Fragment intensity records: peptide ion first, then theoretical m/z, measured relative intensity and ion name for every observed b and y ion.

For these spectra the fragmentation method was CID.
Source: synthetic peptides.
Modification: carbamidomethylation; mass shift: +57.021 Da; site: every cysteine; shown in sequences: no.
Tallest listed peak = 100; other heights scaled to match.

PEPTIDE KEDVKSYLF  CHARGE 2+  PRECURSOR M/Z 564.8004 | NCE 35
166.09 11% y1
258.14 15% b2
279.17 25% y2
329.18 4% y5^2
344.19 5% b6^2
373.17 31% b3
425.72 7% b7^2
436.23 4% y7^2
442.23 4% y3
472.24 69% b4
482.26 84% b8^2
529.27 5% y4
600.34 51% b5
657.36 25% y5
687.37 13% b6
756.43 45% y6
850.43 36% b7
871.46 60% y7
963.51 38% b8
1000.50 100% y8

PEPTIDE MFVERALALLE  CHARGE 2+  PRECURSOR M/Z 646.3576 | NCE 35
261.14 33% y2
279.12 3% b2
374.23 11% y3
378.18 2% b3
445.27 20% y4
459.75 6% b8^2
507.23 16% b4
516.29 66% b9^2
558.35 22% y5
572.83 92% b10^2
580.84 9% y10^2
629.39 8% y6
663.33 4% b5
734.37 5% b6
785.49 3% y7
847.45 49% b7
914.53 5% y8
918.49 43% b8
1013.60 11% y9
1031.57 100% b9
1144.65 9% b10
1160.67 1% y10

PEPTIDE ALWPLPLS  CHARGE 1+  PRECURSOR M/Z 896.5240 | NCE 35
316.19 27% y3
371.21 3% b3
429.27 1% y4
468.26 7% b4
526.32 100% y5
581.34 38% b5
678.40 2% b6
712.40 27% y6
791.48 36% b7

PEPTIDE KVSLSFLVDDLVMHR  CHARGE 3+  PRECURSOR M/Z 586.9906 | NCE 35
175.12 5% y1
222.11 1% y3^2
228.17 3% b2
271.65 5% y4^2
312.18 15% y2
328.19 13% y5^2
385.70 17% y6^2
388.24 3% b7^2
428.29 4% b4
437.77 3% b8^2
443.22 85% y3
492.75 9% y8^2
495.29 1% b9^2
515.32 5% b5
542.29 57% y4
549.29 7% y9^2
552.80 5% b10^2
609.34 8% b11^2
622.83 7% y10^2
655.37 20% y5
658.88 3% b12^2
662.39 20% b6
666.34 12% y11^2
722.88 9% y12^2
766.40 100% y13^2
770.40 21% y6
775.47 33% b7
792.93 8% b14^2
815.93 95% y14^2
874.54 9% b8
885.42 45% y7
984.49 21% y8
989.57 9% b9
1097.58 5% y9
1104.59 23% b10
1217.68 9% b11
1316.75 3% b12

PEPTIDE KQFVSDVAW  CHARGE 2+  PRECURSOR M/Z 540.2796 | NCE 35
205.10 37% y1
276.13 23% y2
375.20 4% y3
402.72 2% b7^2
404.23 4% b3
438.23 7% b8^2
490.23 6% y4
503.30 24% b4
577.26 13% y5
590.33 5% b5
676.33 4% y6
705.36 5% b6
804.43 35% b7
823.40 2% y7
875.46 100% b8
951.46 2% y8

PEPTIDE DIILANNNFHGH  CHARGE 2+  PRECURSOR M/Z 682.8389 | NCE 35
213.10 7% y2
229.12 19% b2
342.20 42% b3
350.16 11% y3
363.16 4% y6^2
420.18 5% y7^2
455.29 30% b4
497.23 14% y4
512.24 61% y9^2
526.32 21% b5
568.78 60% y10^2
576.79 9% b10^2
605.30 21% b11^2
611.27 25% y5
625.33 23% y11^2
640.37 7% b6
725.31 21% y6
754.41 11% b7
839.35 84% y7
868.45 2% b8
910.39 100% y8
1015.52 5% b9
1023.48 61% y9
1136.56 9% y10
1152.58 11% b10
1209.60 2% b11

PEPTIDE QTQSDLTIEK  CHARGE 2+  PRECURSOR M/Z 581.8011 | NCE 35
276.16 38% y2
389.24 38% y3
467.25 25% y8^2
490.29 100% y4
603.37 75% y5
718.40 50% y6
805.43 100% y7
933.49 38% y8

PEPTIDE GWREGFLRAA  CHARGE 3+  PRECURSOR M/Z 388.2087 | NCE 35
159.10 5% y3^2
161.09 2% y2
200.61 1% b3^2
215.64 19% y4^2
244.11 17% b2
265.13 6% b4^2
289.18 18% y5^2
293.64 7% b5^2
317.19 39% y3
317.69 7% y6^2
367.17 46% b6^2
382.21 45% y7^2
400.21 9% b3
423.72 10% b7^2
430.28 100% y4
460.26 97% y8^2
501.77 6% b8^2
529.25 7% b4
537.29 14% b9^2
553.30 5% y9^2
577.35 14% y5
586.27 14% b5
634.37 4% y6
733.34 6% b6

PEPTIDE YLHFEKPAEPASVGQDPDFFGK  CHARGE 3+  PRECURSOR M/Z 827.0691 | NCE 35
351.20 4% y3
355.68 1% y6^2
414.21 9% b3
477.22 1% y8^2
498.27 7% y4
505.73 1% y9^2
555.27 3% y10^2
558.28 6% b9^2
561.28 5% b4
598.78 3% y11^2
606.81 4% b10^2
613.30 3% y5
634.30 2% y12^2
642.32 16% b11^2
682.83 29% y13^2
685.84 14% b12^2
690.32 11% b5
710.35 52% y6
735.37 100% b13^2
747.35 12% y14^2
763.89 14% b14^2
782.87 2% y15^2
818.42 18% b6
885.43 37% b16^2
895.44 5% y17^2
915.47 2% b7
933.95 2% b17^2
953.44 11% y8
959.96 8% y18^2
986.51 5% b8
991.47 9% b18^2
1010.46 55% y9
1033.50 25% y19^2
1065.00 11% b19^2
1102.03 11% y20^2
1109.53 11% y10
1115.55 23% b9
1138.54 16% b20^2
1158.57 1% y21^2
1167.05 3% b21^2
1196.56 14% y11
1267.60 3% y12
1283.64 5% b11
1364.65 6% y13
1370.67 2% b12
1469.74 2% b13